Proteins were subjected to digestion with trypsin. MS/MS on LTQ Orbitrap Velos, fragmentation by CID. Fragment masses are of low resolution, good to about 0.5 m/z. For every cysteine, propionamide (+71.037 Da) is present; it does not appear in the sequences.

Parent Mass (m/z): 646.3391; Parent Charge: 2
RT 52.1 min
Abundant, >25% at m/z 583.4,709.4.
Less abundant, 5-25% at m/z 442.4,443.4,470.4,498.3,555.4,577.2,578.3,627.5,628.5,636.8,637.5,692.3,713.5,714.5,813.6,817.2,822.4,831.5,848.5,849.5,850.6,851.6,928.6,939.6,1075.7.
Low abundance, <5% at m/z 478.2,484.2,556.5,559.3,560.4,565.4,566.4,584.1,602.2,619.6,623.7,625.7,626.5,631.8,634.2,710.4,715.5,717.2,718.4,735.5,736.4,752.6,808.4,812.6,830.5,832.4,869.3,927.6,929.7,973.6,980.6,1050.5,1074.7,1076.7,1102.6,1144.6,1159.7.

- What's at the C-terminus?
  Asparagine, symbol N.

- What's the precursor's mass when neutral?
  (m/z − 1.00728) × 2 = 1290.664 Da.

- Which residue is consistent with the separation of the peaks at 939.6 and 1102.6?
  The separation is 163.0, consistent with tyrosine (Y) at residue mass 163.1.

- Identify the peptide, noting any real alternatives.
  LKDLLPQMYGN (0.99)

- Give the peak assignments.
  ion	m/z
a4	442.4
b4	470.4
y4	484.2
a5	555.4
b5-H2O	565.4
b5	583.4
precursor-H2O 2+	637.5
y6-NH3	692.3
y6	709.4
y6 isotope	710.4
y7	822.4
b8	939.6
y9	1050.5
a9	1074.7
b9	1102.6
b10	1159.7